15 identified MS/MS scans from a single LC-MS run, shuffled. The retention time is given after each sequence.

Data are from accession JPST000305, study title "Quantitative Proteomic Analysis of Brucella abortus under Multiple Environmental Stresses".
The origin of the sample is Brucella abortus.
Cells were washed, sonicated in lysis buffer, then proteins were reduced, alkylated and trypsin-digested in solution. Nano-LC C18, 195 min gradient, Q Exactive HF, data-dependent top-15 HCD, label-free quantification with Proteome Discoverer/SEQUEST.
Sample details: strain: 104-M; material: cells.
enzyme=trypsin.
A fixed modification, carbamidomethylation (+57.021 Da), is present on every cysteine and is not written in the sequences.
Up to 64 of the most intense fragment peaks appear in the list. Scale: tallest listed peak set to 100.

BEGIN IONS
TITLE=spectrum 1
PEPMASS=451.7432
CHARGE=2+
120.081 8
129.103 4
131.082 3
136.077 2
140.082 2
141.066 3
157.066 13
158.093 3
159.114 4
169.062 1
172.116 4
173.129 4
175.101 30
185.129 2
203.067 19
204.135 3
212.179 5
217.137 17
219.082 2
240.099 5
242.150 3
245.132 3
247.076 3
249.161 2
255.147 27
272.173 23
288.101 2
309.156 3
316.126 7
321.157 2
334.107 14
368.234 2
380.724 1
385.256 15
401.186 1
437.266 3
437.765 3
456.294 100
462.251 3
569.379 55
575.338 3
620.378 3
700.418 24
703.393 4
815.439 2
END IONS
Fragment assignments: y2 +PR (272.173) | y3 +I (385.256) | y4 +A (456.294) | y5 +I (569.379) | y6 +M (700.418) | y7 +D (815.439) | b2 +SD (203.067) | b3 +M (334.107) | y1-NH3 (158.093) | y2-NH3 (255.147) | y3-NH3 (368.234) | int. IA (185.129) | int. MI-CO (217.137) | int. DM-CO (219.082) | int. MI (245.132) | int. DM (247.076)
Match: SDMIAIPR, confident
Recorded at 43.3 min

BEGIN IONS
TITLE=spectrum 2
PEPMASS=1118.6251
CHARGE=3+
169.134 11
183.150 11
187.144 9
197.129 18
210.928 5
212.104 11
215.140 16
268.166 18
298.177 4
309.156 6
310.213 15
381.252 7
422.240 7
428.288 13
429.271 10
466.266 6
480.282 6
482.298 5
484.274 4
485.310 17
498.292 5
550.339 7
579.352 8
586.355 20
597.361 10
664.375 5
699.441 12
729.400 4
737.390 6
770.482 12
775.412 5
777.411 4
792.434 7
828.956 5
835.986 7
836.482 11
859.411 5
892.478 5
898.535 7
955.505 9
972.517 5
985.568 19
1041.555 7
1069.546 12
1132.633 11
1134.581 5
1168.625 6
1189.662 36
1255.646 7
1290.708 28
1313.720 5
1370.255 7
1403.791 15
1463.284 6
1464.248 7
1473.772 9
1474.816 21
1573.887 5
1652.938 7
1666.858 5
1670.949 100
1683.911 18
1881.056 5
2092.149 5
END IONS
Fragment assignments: y4 (428.288) | y5 +G (485.310) | y6 +T (586.355) | y7 +L (699.441) | y8 +A (770.482) | y9 +Q (898.535) | y10 +S (985.568) | y11 +F (1132.633) | y12 +G (1189.662) | y13 +T (1290.708) | y14 +L (1403.791) | y15 +A (1474.816) | y16 +V (1573.887) | y17 +P (1670.949) | y17 2+ (835.986) | y26 2+ (1370.255) | y28 2+ +SV (1463.284) | b2 +LT (215.140) | b4 +LT (429.271) | b8 (892.478) | b10 +QN (1134.581) | b13 +KPN (1473.772) | b13 2+ (737.390) | b15 +PI (1683.911) | y17-H2O (1652.938) | b2-H2O (197.129) | b3-H2O (310.213) | b5-H2O (498.292) | b6-H2O (597.361) | b14-NH3 2+ (777.411) | a2 (187.144) | int. PN (212.104) | int. PVA (268.166) | int. PNP (309.156) | int. IPVA (381.252) | int. PNPI (422.240) | int. PVALT (482.298) | y17 2+ isotope (836.482)
Match: LTLTSVNYQNKPNPIPVALTGFSQALTGPALK, confident
Recorded at 73.2 min

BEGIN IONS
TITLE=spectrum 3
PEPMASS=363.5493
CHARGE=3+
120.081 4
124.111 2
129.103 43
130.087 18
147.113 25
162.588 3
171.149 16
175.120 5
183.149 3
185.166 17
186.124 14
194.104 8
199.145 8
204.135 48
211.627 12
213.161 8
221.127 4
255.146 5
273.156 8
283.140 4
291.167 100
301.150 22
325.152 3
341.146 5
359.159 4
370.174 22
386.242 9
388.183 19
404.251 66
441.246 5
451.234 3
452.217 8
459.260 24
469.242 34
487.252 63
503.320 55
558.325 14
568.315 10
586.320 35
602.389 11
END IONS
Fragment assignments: y1 +K (147.113) | y2 +G (204.135) | y3 +S (291.167) | y4 +L (404.251) | y5 +V (503.320) | y6 +V (602.389) | b2 +KG (186.124) | b3 +D (301.150) | b4 +S (388.183) | b5 +V (487.252) | b6 +V (586.320) | y1-H2O (129.103) | y1-NH3 (130.087) | y4-H2O (386.242) | b3-H2O (283.140) | b4-H2O (370.174) | b5-H2O (469.242) | b6-H2O (568.315) | a3 (273.156) | a5 (459.260) | a6 (558.325) | int. VV-CO (171.149) | int. VL-CO (185.166) | int. VV (199.145) | int. VL (213.161) | int. GDSV (359.159)
Match: KGDSVVVLSGK, confident
Recorded at 24.4 min

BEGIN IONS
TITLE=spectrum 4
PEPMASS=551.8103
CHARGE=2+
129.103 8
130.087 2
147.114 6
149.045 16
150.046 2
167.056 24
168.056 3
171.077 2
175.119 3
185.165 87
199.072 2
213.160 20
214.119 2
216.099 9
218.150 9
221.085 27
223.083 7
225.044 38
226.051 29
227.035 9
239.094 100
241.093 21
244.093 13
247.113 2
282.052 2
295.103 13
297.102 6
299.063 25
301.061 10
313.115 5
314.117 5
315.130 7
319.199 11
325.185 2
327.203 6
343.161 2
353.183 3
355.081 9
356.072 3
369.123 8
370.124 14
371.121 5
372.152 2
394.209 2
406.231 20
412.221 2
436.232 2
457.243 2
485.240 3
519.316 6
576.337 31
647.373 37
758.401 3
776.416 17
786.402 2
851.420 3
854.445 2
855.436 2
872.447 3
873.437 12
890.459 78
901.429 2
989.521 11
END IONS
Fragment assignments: y1 +K (147.114) | y2 +A (218.150) | y3 +T (319.199) | y4 +S (406.231) | y5 +L (519.316) | y6 +G (576.337) | y7 +A (647.373) | y8 +E (776.416) | y9 +N (890.459) | y10 +V (989.521) | b2 +LV (213.160) | b3 +N (327.203) | y1-H2O (129.103) | y1-NH3 (130.087) | y8-H2O (758.401) | y9-H2O (872.447) | y9-NH3 (873.437) | a2 (185.165) | int. VN (214.119) | int. NE-CO (216.099) | int. NE (244.093) | int. NEA (315.130) | int. VNE (343.161) | int. NEAG (372.152)
Match: LVNEAGLSTAK, confident
Recorded at 27.1 min

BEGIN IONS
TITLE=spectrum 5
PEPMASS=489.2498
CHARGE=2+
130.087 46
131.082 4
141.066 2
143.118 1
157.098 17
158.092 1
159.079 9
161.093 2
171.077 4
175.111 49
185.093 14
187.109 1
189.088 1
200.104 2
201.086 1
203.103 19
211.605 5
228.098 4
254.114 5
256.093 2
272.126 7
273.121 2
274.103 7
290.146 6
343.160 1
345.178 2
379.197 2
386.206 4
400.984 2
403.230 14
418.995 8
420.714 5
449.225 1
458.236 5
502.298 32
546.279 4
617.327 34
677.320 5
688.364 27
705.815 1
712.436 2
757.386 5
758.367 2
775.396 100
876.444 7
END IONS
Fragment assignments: y2 +DR (290.146) | y3 +L (403.230) | y4 +V (502.298) | y5 +D (617.327) | y7 +SA (775.396) | y8 +T (876.444) | b2 +TT (203.103) | y1-NH3 (158.092) | y2-NH3 (273.121) | y3-NH3 (386.206) | y7-H2O (757.386) | y7-NH3 (758.367) | y7-H2O 2+ (379.197) | b2-H2O (185.093) | b3-H2O (272.126) | b4-H2O (343.160) | a2 (175.111) | int. TS-CO (161.093) | int. TS-H2O (171.077) | int. TS (189.088) | int. SAD-H2O (256.093) | int. SAD (274.103)
Match: TTSADVLDR, confident
Recorded at 25.9 min

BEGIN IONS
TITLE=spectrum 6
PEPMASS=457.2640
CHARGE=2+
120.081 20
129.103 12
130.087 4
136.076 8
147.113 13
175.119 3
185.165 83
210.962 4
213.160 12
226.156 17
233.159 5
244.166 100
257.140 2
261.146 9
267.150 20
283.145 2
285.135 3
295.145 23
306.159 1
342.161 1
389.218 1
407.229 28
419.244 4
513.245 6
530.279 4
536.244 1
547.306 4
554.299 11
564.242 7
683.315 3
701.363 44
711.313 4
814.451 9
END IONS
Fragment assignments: y1 +K (147.113) | y2 +P (244.166) | y3 +Y (407.229) | y4 +F (554.299) | y5 +F (701.363) | y6 +I (814.451) | b2 +VI (213.160) | y1-H2O (129.103) | y1-NH3 (130.087) | y2-H2O (226.156) | y3-H2O (389.218) | a2 (185.165) | int. FF-CO (267.150) | int. FF (295.145) | imm F (120.081) | imm Y (136.076)
Match: VIFFYPK, confident
Recorded at 54.8 min

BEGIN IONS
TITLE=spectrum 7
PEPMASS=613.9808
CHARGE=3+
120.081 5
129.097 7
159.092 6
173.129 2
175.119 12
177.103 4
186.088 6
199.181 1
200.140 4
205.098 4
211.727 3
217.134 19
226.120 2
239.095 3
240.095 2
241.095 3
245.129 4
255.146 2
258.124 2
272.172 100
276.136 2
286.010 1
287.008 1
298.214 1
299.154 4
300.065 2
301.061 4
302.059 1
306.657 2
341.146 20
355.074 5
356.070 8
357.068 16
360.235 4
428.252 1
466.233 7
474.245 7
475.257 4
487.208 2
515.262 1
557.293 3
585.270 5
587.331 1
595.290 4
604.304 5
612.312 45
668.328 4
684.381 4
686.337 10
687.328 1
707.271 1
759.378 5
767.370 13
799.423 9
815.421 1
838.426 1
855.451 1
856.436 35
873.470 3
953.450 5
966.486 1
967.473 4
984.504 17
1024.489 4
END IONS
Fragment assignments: y1 +R (175.119) | y2 +P (272.172) | y4 +QD (515.262) | y5 +P (612.312) | y5 2+ (306.657) | y6 +F (759.378) | b2 +AK (200.140) | b4 +VE (428.252) | b5 +E (557.293) | b6 +E (686.337) | b7 +L (799.423) | b8 +G (856.436) | b9 +Q (984.504) | y2-NH3 (255.146) | y5-NH3 (595.290) | y9-NH3 (1024.489) | b6-H2O (668.328) | b8-H2O (838.426) | b9-H2O (966.486) | b9-NH3 (967.473) | int. GQ (186.088) | int. PF-CO (217.134) | int. QP (226.120) | int. PF (245.129) | int. PQD (341.146) | int. VEEE (487.208) | int. PFPQD (585.270) | imm F (120.081)
Match: AKVEEELGQPFPQDPR, confident
Recorded at 41.2 min

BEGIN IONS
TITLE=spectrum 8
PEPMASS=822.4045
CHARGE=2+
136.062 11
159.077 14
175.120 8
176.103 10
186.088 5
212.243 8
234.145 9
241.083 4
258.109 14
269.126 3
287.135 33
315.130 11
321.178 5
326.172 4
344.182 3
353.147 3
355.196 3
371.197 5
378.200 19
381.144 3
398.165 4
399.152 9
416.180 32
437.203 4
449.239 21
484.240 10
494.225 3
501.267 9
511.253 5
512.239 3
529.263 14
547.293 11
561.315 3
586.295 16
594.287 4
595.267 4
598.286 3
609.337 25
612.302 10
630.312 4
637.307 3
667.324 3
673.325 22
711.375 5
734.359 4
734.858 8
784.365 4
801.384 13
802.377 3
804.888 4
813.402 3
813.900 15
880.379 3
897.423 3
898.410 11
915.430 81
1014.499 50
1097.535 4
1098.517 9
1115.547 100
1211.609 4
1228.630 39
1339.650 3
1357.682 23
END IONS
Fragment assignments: y2 +SK (234.145) | y3 +S (321.178) | y4 +G (378.200) | y5 +A (449.239) | y6 +H (586.295) | y7 +S (673.325) | y8 +Q (801.384) | y9 +N (915.430) | y10 +V (1014.499) | y11 +T (1115.547) | y12 +L (1228.630) | y13 +E (1357.682) | b2 +TG (159.077) | b3 +Q (287.135) | b4 +E (416.180) | b5 +L (529.263) | b6 +T (630.312) | b11 2+ (598.286) | y8-NH3 (784.365) | y9-H2O (897.423) | y9-NH3 (898.410) | y11-H2O (1097.535) | y11-NH3 (1098.517) | y12-NH3 (1211.609) | y14-H2O 2+ (734.359) | y14-NH3 2+ (734.858) | b3-H2O (269.126) | b4-H2O (398.165) | b4-NH3 (399.152) | b5-H2O (511.253) | b5-NH3 (512.239) | b6-H2O (612.302) | b7-H2O (711.375) | a5 (501.267) | prec-H2O 2+ (813.402) | prec-NH3 2+ (813.900) | int. GQ (186.088) | int. QE (258.109) | int. GQE (315.130) | int. ELT-H2O (326.172) | int. ELT (344.182)
Match: TGQELTVNQSHAGSSK, confident
Recorded at 16.4 min

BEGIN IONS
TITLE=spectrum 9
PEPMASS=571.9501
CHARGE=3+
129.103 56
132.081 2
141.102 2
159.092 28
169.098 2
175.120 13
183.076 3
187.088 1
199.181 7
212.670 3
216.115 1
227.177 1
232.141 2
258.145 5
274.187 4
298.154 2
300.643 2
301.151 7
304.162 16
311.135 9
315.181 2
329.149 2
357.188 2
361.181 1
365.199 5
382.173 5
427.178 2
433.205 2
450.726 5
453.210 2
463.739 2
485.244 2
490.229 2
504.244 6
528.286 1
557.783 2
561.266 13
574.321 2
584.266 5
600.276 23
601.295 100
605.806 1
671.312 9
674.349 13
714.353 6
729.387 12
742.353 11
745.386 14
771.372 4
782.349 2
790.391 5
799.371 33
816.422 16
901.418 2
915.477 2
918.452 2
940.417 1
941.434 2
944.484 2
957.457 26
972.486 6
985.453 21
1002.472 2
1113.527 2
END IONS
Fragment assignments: y1 +R (175.120) | y2 +E (304.162) | y3 +E (433.205) | y4 +A (504.244) | y5 +P (601.295) | y5 2+ (301.151) | y6 +K (729.387) | y6 2+ (365.199) | y7 +W (915.477) | y8 +G (972.486) | y10 2+ +AA (557.783) | b3 +RAE (357.188) | b4 +Q (485.244) | b5 +D (600.276) | b5 2+ (300.643) | b6 +A (671.312) | b7 +A (742.353) | b8 +G (799.371) | b9 +W (985.453) | b11 2+ +KP (605.806) | y5-NH3 (584.266) | b8-NH3 (782.349) | a7 (714.353) | a8 (771.372) | a9 (957.457) | int. PA-CO (141.102) | int. PA (169.098) | int. AEQ-H2O (311.135) | int. WK (315.181) | int. AEQ (329.149) | imm W (159.092)
Match: RAEQDAAGWKPAEER, confident
Looks chimeric with: LLQSESTKPAA (2+), giving b2 (227.177) | y3 (258.145) | y6 (574.321) | y8 (790.391) | y9 (918.452)
Recorded at 20.7 min

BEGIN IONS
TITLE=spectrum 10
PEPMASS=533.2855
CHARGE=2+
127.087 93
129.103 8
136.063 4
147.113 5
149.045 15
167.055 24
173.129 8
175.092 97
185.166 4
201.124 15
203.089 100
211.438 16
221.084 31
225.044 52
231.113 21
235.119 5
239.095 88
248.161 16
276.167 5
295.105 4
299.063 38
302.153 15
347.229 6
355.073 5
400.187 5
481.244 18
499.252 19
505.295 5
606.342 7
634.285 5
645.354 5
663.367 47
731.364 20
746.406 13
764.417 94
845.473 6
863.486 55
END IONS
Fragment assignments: y1 +K (147.113) | y2 +T (248.161) | y3 +V (347.229) | y5 +GT (505.295) | y6 +T (606.342) | y7 +G (663.367) | y8 +T (764.417) | y9 +V (863.486) | b3 +AMV (302.153) | y1-H2O (129.103) | y7-H2O (645.354) | y8-H2O (746.406) | y9-H2O (845.473) | a2 (175.092)
Match: AMVTGTGTVTK, confident
Recorded at 21.4 min

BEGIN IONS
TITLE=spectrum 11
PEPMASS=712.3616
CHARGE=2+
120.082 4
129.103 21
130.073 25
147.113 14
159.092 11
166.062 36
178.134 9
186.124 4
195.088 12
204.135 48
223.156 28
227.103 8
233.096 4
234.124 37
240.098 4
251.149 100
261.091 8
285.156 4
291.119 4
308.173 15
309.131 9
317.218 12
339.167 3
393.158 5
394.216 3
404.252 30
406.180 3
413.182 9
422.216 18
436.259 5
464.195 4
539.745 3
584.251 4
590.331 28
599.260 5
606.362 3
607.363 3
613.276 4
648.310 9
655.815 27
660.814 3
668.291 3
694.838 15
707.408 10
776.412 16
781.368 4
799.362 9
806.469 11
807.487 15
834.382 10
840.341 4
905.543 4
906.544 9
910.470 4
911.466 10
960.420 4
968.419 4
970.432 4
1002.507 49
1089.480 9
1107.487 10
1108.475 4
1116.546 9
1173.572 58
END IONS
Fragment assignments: y1 +K (147.113) | y2 +G (204.135) | y3 +I (317.218) | y4 +S (404.252) | y5 +W (590.331) | y6 +W (776.412) | y8 +PE (1002.507) | y9 +N (1116.546) | y10 +G (1173.572) | y11 2+ +H (655.815) | b2 +LH (251.149) | b3 +G (308.173) | b4 +N (422.216) | b6 +PE (648.310) | b7 +W (834.382) | y1-H2O (129.103) | y2-H2O (186.124) | b9-H2O (1089.480) | a2 (223.156) | int. HG (195.088) | int. PE (227.103) | int. HGN (309.131) | int. PEW (413.182) | int. PEWW (599.260) | imm W (159.092)
Match: LHGNPEWWSIGK, confident
Recorded at 50.0 min

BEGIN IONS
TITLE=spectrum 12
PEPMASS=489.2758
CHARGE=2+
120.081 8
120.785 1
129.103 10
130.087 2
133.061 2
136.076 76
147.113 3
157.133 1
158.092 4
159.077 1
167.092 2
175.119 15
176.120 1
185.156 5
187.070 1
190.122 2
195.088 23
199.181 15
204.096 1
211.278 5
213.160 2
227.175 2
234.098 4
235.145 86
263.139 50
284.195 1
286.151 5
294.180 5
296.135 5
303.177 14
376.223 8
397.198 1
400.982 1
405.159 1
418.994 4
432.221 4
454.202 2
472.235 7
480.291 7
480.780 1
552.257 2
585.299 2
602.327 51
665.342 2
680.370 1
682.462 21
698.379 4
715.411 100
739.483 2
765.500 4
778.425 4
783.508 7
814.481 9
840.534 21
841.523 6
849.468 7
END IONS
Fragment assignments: y1 +R (175.119) | y3 +GA (303.177) | y4 +E (432.221) | y6 +IG (602.327) | y7 +L (715.411) | y8 +V (814.481) | b2 +YV (263.139) | b3 +L (376.223) | y1-NH3 (158.092) | y3-NH3 (286.151) | y6-NH3 (585.299) | y7-NH3 (698.379) | a2 (235.145) | int. GE-CO (159.077) | int. GE (187.070) | int. LI-CO (199.181) | int. VL (213.160) | int. LI (227.175) | int. LIG (284.195) | imm Y (136.076) | y1 isotope (176.120)
Match: YVLIGEGAR, confident
Recorded at 39.6 min

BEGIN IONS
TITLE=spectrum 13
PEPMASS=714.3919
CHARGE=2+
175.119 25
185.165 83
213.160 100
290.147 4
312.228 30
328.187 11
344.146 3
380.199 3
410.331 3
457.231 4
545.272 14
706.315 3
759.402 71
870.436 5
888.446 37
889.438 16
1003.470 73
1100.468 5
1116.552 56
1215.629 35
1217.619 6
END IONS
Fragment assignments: y1 +R (175.119) | y2 +D (290.147) | y7 (759.402) | y8 +E (888.446) | y9 +D (1003.470) | y10 +L (1116.552) | y11 +V (1215.629) | b2 +VI (213.160) | b3 +V (312.228) | y8-H2O (870.436) | a2 (185.165) | int. VLD (328.187) | int. VLDE (457.231)
Match: VIVLDEPTSALDR, confident
Recorded at 51.0 min

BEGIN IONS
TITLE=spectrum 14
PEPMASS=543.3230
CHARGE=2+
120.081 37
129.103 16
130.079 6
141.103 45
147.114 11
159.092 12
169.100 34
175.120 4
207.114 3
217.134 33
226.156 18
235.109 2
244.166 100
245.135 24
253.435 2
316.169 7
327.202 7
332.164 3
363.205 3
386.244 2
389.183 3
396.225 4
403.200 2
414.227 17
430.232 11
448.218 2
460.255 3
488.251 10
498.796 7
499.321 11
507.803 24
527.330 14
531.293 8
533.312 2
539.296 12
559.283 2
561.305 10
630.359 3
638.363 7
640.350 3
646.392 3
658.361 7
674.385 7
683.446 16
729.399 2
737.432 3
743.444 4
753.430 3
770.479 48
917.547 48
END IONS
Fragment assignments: y1 +K (147.114) | y2 +P (244.166) | y7 (683.446) | y8 +S (770.479) | y9 +F (917.547) | y10 2+ +P (507.803) | b2 +AP (169.100) | b3 +F (316.169) | b4 +S (403.200) | b6 +GV (559.283) | b8 +IG (729.399) | y1-H2O (129.103) | y2-H2O (226.156) | y10-H2O 2+ (498.796) | a2 (141.103) | a6 (531.293) | int. FS-CO (207.114) | int. FS (235.109) | int. GVIG (327.202) | int. PFS (332.164) | int. PFSG (389.183) | int. PFSGV (488.251) | imm F (120.081)
Match: APFSGVIGIPK, confident
Recorded at 54.9 min

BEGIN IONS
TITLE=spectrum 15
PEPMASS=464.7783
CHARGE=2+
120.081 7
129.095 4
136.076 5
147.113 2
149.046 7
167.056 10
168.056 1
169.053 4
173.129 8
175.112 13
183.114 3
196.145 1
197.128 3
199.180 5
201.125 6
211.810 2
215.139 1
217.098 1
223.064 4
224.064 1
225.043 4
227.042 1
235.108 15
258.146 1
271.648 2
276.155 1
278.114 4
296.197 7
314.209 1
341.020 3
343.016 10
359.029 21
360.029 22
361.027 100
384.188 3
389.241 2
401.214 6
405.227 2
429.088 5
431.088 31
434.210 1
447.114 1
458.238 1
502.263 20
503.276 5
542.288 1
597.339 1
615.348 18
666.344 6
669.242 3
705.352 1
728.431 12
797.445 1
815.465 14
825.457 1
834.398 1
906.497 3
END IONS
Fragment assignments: y3 +PER (401.214) | y4 +T (502.263) | y5 +I (615.348) | y6 +L (728.431) | y7 +S (815.465) | b2 +LS (201.125) | b3 +L (314.209) | y3-NH3 (384.188) | y5-H2O (597.339) | y7-H2O (797.445) | b2-H2O (183.114) | b3-H2O (296.197) | a2 (173.129)
Match: LSLITPER, confident
Recorded at 42.5 min